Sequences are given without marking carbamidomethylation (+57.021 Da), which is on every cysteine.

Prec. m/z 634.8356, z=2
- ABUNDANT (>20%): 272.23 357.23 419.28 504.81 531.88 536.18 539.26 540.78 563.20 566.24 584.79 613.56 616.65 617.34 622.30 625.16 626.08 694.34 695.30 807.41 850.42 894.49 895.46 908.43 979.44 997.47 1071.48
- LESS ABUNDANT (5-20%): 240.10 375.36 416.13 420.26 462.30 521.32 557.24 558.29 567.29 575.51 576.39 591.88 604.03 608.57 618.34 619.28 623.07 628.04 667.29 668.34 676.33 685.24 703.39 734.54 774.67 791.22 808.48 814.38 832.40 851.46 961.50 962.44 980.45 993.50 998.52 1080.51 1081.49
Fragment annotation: parent-H2O²⁺ = 626.08 | y7 = 894.49 | y5 = 694.34 | y3 = 419.28 | y2 = 272.23 | y6 = 807.41 | y4 = 566.24 | y9²⁺ = 540.78 | y7 M+1 = 895.46 | b9 = 997.47 | b9-H2O = 979.44 | b8 = 850.42 | y5 M+1 = 695.30 | b4-H2O = 357.23 | y4 M+1 = 567.29 | y9 = 1080.51 | b6-H2O = 557.24 | b9 M+1 = 998.52 | b8-H2O = 832.40 | y6 M+1 = 808.48 | b7 = 703.39 | y9 M+1 = 1081.49 | b7-H2O = 685.24 | y8 = 993.50 | y3 M+1 = 420.26 | b8 M+1 = 851.46 | b5 = 462.30
Interpretation: STSVSLQFFPR
Confidence in the match: firm, 99%
Modifications: none | Formula: C58H89N15O17 | Calculated mass: 1267.6561 Da | Mass error: +0.4 ppm | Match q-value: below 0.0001

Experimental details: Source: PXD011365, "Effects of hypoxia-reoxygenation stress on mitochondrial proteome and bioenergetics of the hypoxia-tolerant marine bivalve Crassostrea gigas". The sample under study is from Magallana gigas. Sample conditions: material: gill mitochondria; extract: phosphoprotein-enriched mitochondrial proteins. Proteins were proteolysed with trypsin. Fragments were measured at unit resolution, so match them within 0.5 m/z.